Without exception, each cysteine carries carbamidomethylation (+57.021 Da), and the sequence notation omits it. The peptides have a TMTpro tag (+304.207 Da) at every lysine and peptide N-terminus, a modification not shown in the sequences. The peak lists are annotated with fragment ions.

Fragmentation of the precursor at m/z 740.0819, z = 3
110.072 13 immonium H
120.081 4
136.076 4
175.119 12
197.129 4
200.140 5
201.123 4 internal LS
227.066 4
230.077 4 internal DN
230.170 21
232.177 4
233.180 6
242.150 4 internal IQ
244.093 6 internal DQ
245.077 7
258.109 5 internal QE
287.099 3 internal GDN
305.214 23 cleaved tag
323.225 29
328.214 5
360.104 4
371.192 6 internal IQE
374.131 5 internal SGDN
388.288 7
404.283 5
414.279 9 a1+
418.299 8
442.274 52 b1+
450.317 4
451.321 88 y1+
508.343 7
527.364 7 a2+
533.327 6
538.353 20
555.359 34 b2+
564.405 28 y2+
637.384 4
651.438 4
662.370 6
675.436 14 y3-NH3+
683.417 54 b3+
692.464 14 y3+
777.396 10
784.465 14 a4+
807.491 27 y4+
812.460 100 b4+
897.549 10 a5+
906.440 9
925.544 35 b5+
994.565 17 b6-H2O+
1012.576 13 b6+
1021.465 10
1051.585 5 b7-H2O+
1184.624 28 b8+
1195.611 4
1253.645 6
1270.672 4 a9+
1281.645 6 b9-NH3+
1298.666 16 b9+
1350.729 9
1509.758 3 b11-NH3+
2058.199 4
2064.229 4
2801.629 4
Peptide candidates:
  HIQELSGDNIDQIK (confidence 0.99)
Mods: only the fixed ones
Theoretical neutral mass: 2217.2250 Da
Explained intensity: 73%
From protein: Uroporphyrinogen-III synthase (Mgu, P10746)
Residues: 207-220
Neutral mass: 2217.224 Da
Order not shown by the fragments: G7-D8

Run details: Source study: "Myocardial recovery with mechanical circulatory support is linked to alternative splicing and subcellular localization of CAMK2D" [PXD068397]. The sample is from Homo sapiens. Protein cleavage by trypsin. Instrument of acquisition: Q Exactive HF-X. These are deconvoluted peaks, so an ion of higher charge, the precursor included, can appear at its 1+ m/z.